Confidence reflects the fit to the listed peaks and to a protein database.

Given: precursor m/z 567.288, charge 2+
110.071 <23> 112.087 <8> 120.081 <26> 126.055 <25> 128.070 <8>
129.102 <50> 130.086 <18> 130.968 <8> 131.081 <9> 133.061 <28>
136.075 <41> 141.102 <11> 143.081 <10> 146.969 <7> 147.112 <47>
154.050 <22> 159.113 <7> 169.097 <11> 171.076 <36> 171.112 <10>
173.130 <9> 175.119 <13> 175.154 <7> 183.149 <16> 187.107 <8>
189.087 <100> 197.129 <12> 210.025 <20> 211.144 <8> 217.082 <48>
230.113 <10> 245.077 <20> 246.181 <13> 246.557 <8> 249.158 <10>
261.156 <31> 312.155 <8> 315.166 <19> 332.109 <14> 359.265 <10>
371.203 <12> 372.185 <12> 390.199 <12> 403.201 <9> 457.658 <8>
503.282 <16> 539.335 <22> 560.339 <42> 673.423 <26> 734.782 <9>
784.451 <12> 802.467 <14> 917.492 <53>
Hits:
#1 SEDEISNLVK (99%)
Molecular formula: C47H80N12O20; Monoisotopic mass: 1132.5612 Da; Explained intensity: 45%; Protein match: Acetyl-CoA carboxylase 1 (ACACA, Q13085); Residues: 29-38; Organism: Homo sapiens
Peak identities: 129.102 is y1-H2O, 130.086 is y1-NH3, 147.112 is y1, 189.087 is a2, 217.082 is b2, 246.181 is y2, 315.166 is int. ISN, 332.109 is b3, 359.265 is y3, 560.339 is y5, 673.423 is y6, 784.451 is y7-H2O, 802.467 is y7, 917.492 is y8

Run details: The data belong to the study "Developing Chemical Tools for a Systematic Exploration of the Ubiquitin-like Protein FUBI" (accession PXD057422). Organism: Homo sapiens. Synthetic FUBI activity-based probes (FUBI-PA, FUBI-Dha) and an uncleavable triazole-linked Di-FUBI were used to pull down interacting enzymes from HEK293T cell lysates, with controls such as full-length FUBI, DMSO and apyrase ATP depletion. Experimental condition: strain: HEK293T; material: cell lysate pulldown; extract: neutravidin affinity pulldown. Proteolytic enzyme: trypsin. Instrument | Orbitrap Exploris 480. Multiply charged fragments may be listed at their singly charged m/z, since the data were charge-deconvoluted.